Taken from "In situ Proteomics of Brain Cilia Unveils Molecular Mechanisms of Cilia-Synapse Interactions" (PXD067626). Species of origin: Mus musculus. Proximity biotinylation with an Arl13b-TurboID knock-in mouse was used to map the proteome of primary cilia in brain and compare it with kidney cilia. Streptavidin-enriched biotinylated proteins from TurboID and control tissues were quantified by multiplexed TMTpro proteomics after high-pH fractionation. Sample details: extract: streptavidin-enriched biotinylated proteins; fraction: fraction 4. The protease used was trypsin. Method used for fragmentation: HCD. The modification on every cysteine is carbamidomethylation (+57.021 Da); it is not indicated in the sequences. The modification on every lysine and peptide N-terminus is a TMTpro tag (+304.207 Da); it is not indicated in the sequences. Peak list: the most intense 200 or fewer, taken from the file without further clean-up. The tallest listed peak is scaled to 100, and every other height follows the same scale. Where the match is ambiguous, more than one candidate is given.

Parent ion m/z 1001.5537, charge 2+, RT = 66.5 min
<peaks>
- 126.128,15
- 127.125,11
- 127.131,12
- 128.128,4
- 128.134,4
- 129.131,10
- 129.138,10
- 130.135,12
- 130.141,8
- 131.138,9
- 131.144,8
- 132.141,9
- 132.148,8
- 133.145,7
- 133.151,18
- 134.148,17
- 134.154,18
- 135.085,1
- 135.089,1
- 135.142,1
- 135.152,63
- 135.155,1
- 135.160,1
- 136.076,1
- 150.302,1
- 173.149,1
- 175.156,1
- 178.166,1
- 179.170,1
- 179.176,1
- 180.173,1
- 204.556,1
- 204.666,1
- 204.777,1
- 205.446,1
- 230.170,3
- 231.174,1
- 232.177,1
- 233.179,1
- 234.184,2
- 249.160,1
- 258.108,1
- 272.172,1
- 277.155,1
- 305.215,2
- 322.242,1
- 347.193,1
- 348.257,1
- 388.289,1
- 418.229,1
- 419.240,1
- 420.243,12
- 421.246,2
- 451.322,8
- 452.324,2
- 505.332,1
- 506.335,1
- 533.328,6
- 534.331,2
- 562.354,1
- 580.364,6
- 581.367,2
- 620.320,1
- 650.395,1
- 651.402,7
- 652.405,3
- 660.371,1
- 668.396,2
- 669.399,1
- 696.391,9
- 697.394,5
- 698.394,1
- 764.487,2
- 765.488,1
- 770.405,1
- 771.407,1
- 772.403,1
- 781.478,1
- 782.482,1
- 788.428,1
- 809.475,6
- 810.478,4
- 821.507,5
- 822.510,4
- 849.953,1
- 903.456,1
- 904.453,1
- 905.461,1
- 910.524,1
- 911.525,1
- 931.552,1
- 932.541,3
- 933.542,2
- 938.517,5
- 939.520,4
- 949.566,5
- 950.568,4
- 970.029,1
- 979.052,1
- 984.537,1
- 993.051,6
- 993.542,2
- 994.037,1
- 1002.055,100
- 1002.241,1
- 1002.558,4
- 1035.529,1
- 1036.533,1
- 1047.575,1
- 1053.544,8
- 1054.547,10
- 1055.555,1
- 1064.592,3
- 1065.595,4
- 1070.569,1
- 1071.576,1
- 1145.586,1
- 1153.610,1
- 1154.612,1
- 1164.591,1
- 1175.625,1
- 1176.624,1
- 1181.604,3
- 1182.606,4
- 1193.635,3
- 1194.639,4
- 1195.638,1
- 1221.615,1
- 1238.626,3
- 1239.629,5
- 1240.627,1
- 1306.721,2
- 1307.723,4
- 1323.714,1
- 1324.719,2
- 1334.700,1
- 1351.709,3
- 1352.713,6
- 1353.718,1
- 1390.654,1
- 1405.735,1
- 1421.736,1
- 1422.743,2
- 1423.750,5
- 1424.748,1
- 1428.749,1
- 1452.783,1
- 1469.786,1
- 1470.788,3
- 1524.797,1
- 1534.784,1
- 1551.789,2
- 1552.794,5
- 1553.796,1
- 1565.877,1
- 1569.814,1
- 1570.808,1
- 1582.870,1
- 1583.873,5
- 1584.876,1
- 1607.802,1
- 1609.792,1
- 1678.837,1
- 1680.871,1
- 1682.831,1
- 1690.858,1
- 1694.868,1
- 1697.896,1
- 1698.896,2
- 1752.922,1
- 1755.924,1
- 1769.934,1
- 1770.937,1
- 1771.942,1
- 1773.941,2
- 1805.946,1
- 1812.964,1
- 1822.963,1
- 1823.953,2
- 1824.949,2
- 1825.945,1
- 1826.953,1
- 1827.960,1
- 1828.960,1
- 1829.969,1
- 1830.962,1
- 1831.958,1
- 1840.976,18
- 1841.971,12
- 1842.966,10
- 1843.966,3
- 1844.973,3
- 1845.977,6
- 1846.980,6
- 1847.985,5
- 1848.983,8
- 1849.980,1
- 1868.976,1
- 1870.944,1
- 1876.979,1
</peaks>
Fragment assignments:
ion	m/z
y1 +K	451.32
y2 +E	580.36
y3 +A	651.40
y4 +L	764.49
y5 +G	821.51
y6 +Q	949.57
y7 +D	1064.59
y8 +E	1193.64
y9 +L	1306.72
y10 +Y	1469.79
y11 +L	1582.87
b1 +D	420.24
b2 +L	533.33
b3 +Y	696.39
b4 +L	809.48
b5 +E	938.52
b6 +D	1053.54
b7 +Q	1181.60
b8 +G	1238.63
b9 +L	1351.71
b10 +A	1422.74
b11 +E	1551.79
y2-H2O	562.35
y6-H2O	931.55
y6-NH3	932.54
y7-NH3	1047.58
y8-H2O	1175.63
b6-H2O	1035.53
a2	505.33
a3	668.40
a4	781.48
a5	910.52
a7	1153.61
a9	1323.71
precursor-NH3++	993.05
int LY-CO	249.16
int LY	277.16
immonium Y	136.08
intact tag	305.22
reporter ion	126.13
reporter ion	127.13
reporter ion	127.13
reporter ion	128.13
reporter ion	128.13
reporter ion	129.13
reporter ion	129.14
reporter ion	130.14
reporter ion	130.14
reporter ion	131.14
reporter ion	131.14
reporter ion	132.14
reporter ion	132.15
reporter ion	133.15
reporter ion	133.15
reporter ion	134.15
reporter ion	134.15
reporter ion	135.14
reporter ion	135.15
reporter ion	135.16
reporter ion	135.16
b1 isotope	421.25
y1 isotope	452.32
a2 isotope	506.34
b2 isotope	534.33
y2 isotope	581.37
y3 isotope	652.41
a3 isotope	669.40
b3 isotope	697.39
b3 2nd isotope	698.39
y4 isotope	765.49
a4 isotope	782.48
b4 isotope	810.48
y5 isotope	822.51
a5 isotope	911.53
y6-NH3 isotope	933.54
b5 isotope	939.52
y6 isotope	950.57
b6-H2O isotope	1036.53
b6 isotope	1054.55
b6 2nd isotope	1055.56
y7 isotope	1065.60
a7 isotope	1154.61
y8-H2O isotope	1176.62
b7 isotope	1182.61
Interpretation: DLYLEDQGLAEK [confident, 99%]
Mods: only the fixed ones; Calculated monoisotopic mass: 2001.0916 Da; Precursor error: +0.6 ppm; Cleavages seen: 11 of 11; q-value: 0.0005; Source protein: Microtubule-associated protein 1A (Map1a, Q9QYR6); Location: 1419-1430; Measured neutral mass: 2001.093 Da; Order not shown by the fragments: none